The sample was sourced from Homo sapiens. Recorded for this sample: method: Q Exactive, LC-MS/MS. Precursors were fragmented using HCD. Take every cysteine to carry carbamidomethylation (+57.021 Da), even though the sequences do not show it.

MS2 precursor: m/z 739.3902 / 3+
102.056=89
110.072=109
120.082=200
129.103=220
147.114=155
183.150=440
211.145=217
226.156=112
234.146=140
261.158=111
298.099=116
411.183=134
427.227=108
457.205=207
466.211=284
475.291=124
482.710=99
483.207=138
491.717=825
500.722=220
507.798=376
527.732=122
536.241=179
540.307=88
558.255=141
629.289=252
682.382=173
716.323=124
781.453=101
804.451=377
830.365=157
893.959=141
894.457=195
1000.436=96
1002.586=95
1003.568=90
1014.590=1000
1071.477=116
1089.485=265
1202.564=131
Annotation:
- y1, 147.114
- y2, 234.146
- y5, 475.291
- y8, 804.451
- y10, 1014.590
- y10^2, 507.798
- b2, 298.099
- b3, 411.183
- b4, 558.255
- b5, 629.289
- b6, 716.323
- b7, 830.365
- b8^2, 466.211
- b10, 1089.485
- b11, 1202.564
- y1-H2O, 129.103
- b8-H2O^2, 457.205
- b9-H2O, 1000.436
- b9-H2O^2, 500.722
- b10-H2O, 1071.477
- b10-H2O^2, 536.241
- LP-CO internal, 183.150
- LP internal, 211.145
- PISEI internal, 540.307
- E immonium, 102.056
- H immonium, 110.072
- F immonium, 120.082
Candidates:
1. HCIFASNTSALPISEIAAVSK 0.99
Modified residues: only the fixed ones | Formula: C97H158N26O31S | Theoretical neutral mass: 2215.1307 Da | Taxon: Homo sapiens